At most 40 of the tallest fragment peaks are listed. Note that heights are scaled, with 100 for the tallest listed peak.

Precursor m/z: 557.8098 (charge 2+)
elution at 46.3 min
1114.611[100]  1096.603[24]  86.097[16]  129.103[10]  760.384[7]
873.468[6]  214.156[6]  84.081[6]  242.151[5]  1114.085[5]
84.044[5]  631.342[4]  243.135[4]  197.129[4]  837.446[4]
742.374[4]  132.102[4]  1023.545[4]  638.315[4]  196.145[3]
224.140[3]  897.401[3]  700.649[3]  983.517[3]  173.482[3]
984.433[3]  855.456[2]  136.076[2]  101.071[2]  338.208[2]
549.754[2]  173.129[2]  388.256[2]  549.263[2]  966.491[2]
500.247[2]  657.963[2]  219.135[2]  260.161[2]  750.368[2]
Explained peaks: 1114.611: prec, 86.097: imm. L/I, 760.384: y7, 873.468: y8, 214.156: a2, 84.081: imm. K-NH3, 242.151: b2, 84.044: imm. E-H2O, 631.342: y6, 243.135: y2-NH3, 837.446: b8-H2O, 742.374: y7-H2O, 132.102: y1, 638.315: b6-H2O, 224.140: b2-H2O, 983.517: b9, 855.456: b8, 101.071: a1, 338.208: b3-NH3, 388.256: y3, 966.491: b9-NH3, 260.161: y2
Peptide matches:
- QLIEGDAKQL (near certain)
Mods: none | Calculated mass: 1113.6030 Da | Share of listed intensity explained: 71% | Bond coverage: 6 of 9 | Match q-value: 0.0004 | Protein: Conserved oligomeric Golgi complex subunit 4 (COG4, Q9H9E3) | Order taken from the database: Q1-L2, G5-A7

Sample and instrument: The sample derives from Homo sapiens. These peptides were analyzed without prior protease digestion. What were the spectra measured on? Orbitrap Fusion.